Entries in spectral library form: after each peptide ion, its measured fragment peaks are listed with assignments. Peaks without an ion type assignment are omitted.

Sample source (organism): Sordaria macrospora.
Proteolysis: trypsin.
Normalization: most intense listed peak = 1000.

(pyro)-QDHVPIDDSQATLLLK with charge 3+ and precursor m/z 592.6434
#1 129.102 : 105 y1-H2O
#2 130.086 : 107 y1-NH3
#3 147.113 : 177 y1
#4 185.055 : 48 DS-H2O internal
#5 187.144 : 44 y3++
#6 199.180 : 47 LL-CO internal
#7 201.123 : 44 ID-CO internal
#8 203.066 : 61 DS internal
#9 215.139 : 79 TL internal
#10 216.098 : 76 SQ internal
#11 227.175 : 35 LL internal
#12 229.118 : 50 ID internal
#13 231.061 : 104 DD internal
#14 260.197 : 235 y2
#15 268.166 : 133 ATL-H2O internal
#16 286.176 : 61 ATL internal
#17 326.169 : 35 PID internal
#18 328.223 : 83 TLL internal
#19 336.129 : 53 a3
#20 364.125 : 535 b3
#21 373.281 : 175 y3
#22 399.261 : 115 ATLL internal
#23 435.198 : 396 a4
#24 441.199 : 93 PIDD internal
#25 445.179 : 40 b4-H2O
#26 463.194 : 1000 b4
#27 486.365 : 101 y4
#28 560.242 : 144 b5
#29 587.413 : 283 y5
#30 645.333 : 481 a6
#31 658.451 : 631 y6
#32 673.331 : 389 b6
#33 768.493 : 36 y7-H2O
#34 769.487 : 174 y7-NH3
#35 786.515 : 112 y7
#36 788.361 : 181 b7
#37 903.382 : 214 b8
#38 972.399 : 65 b9-H2O
#39 990.419 : 67 b9
Conf.: 99%

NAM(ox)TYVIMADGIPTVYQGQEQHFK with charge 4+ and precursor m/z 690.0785
#1 244.092 : 43 ADG internal
#2 280.166 : 87 PTV-H2O internal
#3 294.180 : 63 y2
#4 298.177 : 69 PTV internal
#5 411.261 : 34 IPTV internal
#6 431.239 : 61 y3
#7 559.299 : 29 y4
#8 688.341 : 38 y5
#9 696.299 : 88 b6
#10 781.385 : 42 a7
#11 809.378 : 171 b7
#12 816.403 : 31 y6
#13 873.428 : 284 y7
#14 983.461 : 28 y8-H2O
#15 984.456 : 131 y8-NH3
#16 1001.472 : 70 y8
#17 1164.543 : 369 y9
#18 1263.602 : 39 y10
#19 1364.643 : 36 y11
#20 1461.712 : 1000 y12
Conf.: 90%
Alternative assignments: NAMTYVIM(ox)ADGIPTVYQGQEQHFK (10%)